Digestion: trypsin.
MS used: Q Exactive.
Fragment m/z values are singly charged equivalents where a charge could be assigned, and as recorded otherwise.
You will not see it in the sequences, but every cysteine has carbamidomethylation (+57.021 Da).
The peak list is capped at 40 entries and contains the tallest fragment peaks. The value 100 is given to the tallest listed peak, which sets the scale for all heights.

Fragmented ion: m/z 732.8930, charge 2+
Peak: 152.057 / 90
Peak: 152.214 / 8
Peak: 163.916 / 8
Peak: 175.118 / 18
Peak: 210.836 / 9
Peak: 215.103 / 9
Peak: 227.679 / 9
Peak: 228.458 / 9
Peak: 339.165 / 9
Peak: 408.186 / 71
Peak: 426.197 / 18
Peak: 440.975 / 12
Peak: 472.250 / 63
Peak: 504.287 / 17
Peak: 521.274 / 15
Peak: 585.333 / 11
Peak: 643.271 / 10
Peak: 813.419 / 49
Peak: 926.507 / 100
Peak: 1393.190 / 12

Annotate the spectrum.
  175.12 y1
  472.25 y4
  585.33 y5
  813.42 y7
  926.51 y8
  339.17 b3
  426.20 b4
  408.19 b4-H2O
  521.27 b5-H2O

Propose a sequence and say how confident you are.
[Gln->pyro-Glu]-QLNSIINNLPAER - 99%

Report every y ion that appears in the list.
y1, y4, y5, y7 and y8.

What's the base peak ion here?
What appears at m/z 926.507 is y8, namely the last 8 residues (INNLPAER), charge 1+.

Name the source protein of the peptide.
ATP-dependent RNA helicase (ddx-10, Q9N478), residues 242 to 254.

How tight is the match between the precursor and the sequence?
Theory gives m/z 732.8939; the error is then -1.2 ppm.